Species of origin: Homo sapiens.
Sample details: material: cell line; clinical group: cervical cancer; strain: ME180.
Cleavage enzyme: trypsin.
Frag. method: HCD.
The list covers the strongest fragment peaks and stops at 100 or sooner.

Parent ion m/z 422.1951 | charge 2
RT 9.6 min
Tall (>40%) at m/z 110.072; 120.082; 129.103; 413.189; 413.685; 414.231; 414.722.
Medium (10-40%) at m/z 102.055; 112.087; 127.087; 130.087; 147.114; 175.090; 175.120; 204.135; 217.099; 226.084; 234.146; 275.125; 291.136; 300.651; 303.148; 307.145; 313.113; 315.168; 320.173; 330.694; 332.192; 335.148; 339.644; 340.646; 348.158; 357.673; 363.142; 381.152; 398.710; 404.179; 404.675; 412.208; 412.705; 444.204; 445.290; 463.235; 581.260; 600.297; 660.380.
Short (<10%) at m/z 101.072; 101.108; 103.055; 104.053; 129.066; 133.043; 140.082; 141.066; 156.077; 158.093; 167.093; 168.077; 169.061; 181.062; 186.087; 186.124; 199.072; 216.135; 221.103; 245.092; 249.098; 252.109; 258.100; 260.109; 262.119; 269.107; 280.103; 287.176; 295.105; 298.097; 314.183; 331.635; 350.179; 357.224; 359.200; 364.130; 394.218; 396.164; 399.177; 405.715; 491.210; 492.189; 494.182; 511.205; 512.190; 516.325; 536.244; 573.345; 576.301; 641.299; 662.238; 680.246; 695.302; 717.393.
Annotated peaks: y1 +K 147.114, y2 +G 204.135, y3 +Q 332.192, y4 +M 463.235, y5 +H 600.297, y5²⁺ 300.651, y6²⁺ +N 357.673, b3 +ENH 381.152, b4 +M 512.190, y1-H2O 129.103, y1-NH3 130.087, y2-H2O 186.124, y3-H2O 314.183, y3-NH3 315.168, b2-H2O 226.084, b3-H2O 363.142, b3-NH3 364.130, b4-H2O 494.182, b6-NH3 680.246, a1 102.055, precursor-H2O²⁺ 413.189, precursor-NH3²⁺ 413.685, Imm-Q 101.072, Imm-K 101.108, Imm-M 104.053, Imm-H 110.072
Suggested sequence: ENHMQGK
Confidence in the match: high, 99%
Other contenders: none
Calculated mass: 842.3705 Da | Mass error: +6.1 ppm | Bonds covered: 6 of 6 | Source protein: Kinesin-like protein KIF23 (KIF23, Q02241)